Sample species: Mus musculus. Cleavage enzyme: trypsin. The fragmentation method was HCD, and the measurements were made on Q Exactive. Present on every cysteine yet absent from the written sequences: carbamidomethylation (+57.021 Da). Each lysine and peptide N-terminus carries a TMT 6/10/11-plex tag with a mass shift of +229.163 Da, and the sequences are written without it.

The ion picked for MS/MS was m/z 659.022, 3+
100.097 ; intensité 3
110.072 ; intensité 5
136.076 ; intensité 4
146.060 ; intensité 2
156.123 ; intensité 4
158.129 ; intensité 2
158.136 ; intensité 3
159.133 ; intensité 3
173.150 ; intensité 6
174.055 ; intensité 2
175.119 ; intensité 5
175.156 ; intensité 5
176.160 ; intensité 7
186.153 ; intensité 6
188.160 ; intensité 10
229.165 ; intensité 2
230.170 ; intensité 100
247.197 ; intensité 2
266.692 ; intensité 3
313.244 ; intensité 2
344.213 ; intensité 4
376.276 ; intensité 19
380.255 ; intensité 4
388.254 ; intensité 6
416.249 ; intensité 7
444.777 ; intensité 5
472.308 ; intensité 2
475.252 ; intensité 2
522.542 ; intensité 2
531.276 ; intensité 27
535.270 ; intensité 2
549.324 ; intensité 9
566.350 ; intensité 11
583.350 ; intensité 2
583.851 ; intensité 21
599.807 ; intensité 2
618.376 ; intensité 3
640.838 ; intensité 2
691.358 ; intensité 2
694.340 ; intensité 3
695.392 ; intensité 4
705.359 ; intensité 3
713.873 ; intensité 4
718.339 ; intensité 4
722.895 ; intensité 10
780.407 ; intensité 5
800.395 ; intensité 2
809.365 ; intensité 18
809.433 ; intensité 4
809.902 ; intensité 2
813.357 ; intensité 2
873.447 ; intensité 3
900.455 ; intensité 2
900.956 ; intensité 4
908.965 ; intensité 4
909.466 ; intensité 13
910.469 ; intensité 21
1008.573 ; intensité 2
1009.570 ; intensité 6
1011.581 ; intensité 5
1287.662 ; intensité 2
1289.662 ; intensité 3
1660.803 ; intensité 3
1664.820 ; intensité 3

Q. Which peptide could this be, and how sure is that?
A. WDYDKNEW[Trp->Kynurenin]K
Reliability: 0.90

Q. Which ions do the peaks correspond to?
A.
- 376.276: y1
- 566.350: y2
- 695.392: y3
- 809.433: y4
- 583.851: y5++
- 722.895: y7++
- 780.407: y8++
- 416.249: b1
- 531.276: b2
- 694.340: b3
- 809.365: b4
- 640.838: b6++
- 705.359: b7++
- 800.395: b8++
- 549.324: y2-NH3
- 388.254: a1
- 136.076: Y immonium
- 230.170: intact tag

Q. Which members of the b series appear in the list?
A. b1, b2, b3, b4, b6, b7 and b8.

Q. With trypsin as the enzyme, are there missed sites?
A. 1 altogether: after K5.